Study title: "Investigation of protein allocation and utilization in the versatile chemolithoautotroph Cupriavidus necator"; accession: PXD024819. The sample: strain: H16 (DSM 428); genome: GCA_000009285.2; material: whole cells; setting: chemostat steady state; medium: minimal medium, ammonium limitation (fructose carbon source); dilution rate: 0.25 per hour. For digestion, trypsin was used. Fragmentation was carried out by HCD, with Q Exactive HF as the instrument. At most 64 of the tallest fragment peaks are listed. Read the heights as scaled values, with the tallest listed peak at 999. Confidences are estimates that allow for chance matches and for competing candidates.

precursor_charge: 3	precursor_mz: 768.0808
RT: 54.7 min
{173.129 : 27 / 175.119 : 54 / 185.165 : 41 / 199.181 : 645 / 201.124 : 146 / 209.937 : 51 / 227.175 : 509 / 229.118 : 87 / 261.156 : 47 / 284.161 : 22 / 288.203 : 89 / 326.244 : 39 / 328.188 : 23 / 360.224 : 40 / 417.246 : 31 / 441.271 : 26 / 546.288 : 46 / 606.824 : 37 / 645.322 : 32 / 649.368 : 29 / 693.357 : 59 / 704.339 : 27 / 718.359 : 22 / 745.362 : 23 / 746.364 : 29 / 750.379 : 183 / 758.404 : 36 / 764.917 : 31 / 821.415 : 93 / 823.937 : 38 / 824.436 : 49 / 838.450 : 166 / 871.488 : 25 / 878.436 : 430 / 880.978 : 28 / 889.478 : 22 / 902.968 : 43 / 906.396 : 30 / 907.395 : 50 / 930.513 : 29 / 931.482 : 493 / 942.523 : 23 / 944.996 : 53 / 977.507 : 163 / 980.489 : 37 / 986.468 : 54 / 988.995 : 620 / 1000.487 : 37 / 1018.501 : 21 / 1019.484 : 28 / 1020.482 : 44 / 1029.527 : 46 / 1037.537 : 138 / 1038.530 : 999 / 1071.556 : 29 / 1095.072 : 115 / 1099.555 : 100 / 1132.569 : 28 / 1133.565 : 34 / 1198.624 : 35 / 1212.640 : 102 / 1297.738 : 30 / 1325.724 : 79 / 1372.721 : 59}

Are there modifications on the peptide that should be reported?
No, there is none to report.

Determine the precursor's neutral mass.
2301.221 Da, calculated as (m/z − 1.00728) × 3.

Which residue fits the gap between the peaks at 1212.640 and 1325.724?
The spacing comes out at 113.084. That corresponds to leucine or isoleucine (L/I), residue mass 113.084.

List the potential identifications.
LLVDGEFRPAGGIVGAGFEELR - confident, 99%

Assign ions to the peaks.
175.119  y1
199.181  a2
227.175  b2
288.203  y2
326.244  b3
328.188  int(LVD)
417.246  y3
441.271  b4
546.288  y4
606.824  b12++
693.357  y5
750.379  y6
764.917  y15++
821.415  y7
838.450  y16++
878.436  y8
902.968  y17++
930.513  b8
931.482  y18++
977.507  y9
980.489  y19-NH3++
988.995  y19++
1029.527  y20-H2O++
1038.530  y20++
1095.072  y21++
1212.640  b12
1325.724  b13
1372.721  y14

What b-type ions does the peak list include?
b2, b3, b4, b8, b12 and b13.